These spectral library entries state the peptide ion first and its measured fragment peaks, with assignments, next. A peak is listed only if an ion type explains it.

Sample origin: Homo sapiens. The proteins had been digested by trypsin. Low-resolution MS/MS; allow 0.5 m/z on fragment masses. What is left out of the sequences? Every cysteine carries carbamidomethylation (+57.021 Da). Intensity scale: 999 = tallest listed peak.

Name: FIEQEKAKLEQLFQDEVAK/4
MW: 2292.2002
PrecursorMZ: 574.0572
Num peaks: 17
233.18 39 a2
261.07 48 b2
418.83 61 y7²⁺
428.35 39 y4-H2O
475.32 59 y8²⁺
477.62 88 y12-H2O³⁺ or y12-NH3³⁺
486.78 182 b12³⁺
535.74 333 b13³⁺ or b9-H2O²⁺
561.23 143 y5
672.89 639 b11²⁺
678.55 999 y17³⁺
689.50 564 y6
690.39 98 y6+i
729.54 871 b12²⁺
803.34 91 b13²⁺
836.41 139 y7
988.96 69 b16²⁺
Conf.: 0.99

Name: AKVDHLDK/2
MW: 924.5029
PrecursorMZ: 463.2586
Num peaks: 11
147.02 53 y1
262.18 90 y2
299.22 110 b3
454.37 999 precursor-H2O²⁺
512.32 128 y4
627.45 179 y5
664.50 99 b6
726.36 543 y6
727.40 130 y6+i
779.45 158 b7
780.43 91 b7+i
Conf.: 0.95

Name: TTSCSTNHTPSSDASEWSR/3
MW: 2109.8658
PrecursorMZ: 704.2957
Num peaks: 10
561.07 553 y10²⁺
664.30 705 y5
737.65 170 y13²⁺
787.85 233 y14²⁺
831.63 244 y15²⁺
911.68 149 y16²⁺
946.10 331 y17-H2O²⁺
954.91 999 y17²⁺
1005.88 161 y18²⁺
1121.73 247 y10
Conf.: 0.99